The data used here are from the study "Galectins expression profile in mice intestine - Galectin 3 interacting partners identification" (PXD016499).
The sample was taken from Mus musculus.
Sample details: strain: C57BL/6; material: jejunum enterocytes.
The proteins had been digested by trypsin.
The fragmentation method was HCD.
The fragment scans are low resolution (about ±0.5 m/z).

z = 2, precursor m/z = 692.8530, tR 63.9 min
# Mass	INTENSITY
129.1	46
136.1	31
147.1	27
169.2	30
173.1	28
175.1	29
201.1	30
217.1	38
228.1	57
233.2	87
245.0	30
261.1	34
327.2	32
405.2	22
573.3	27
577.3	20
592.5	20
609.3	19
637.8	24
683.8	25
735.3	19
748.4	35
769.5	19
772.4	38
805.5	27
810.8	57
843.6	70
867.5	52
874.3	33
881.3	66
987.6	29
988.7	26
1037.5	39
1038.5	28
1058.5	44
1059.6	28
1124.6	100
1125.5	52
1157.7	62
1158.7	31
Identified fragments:
175.1 → y1
573.3 → y5
867.5 → y7
1037.5 → y9
1124.6 → y10
261.1 → b2
405.2 → b4
233.2 → a2
683.8 → p-H2O^2
136.1 → imm. Y
1038.5 → y9+i
1125.5 → y10+i
Candidates: {"M(+15.99)ISGLYMGELVR": 0.95}
Modified residues: oxidation on M1
Molecular formula: C60H101N15O18S2
Theoretical neutral mass: 1383.6890 Da
Error: +1.7 ppm
Bond coverage: 6 of 11
Protein match: Hexokinase HKDC1 (Hkdc1, Q91W97)
Protein positions: 296-307
Neutral mass: 1383.691 Da
Residues whose order the peaks leave open: M1-I2, Y6-M7, G8-V11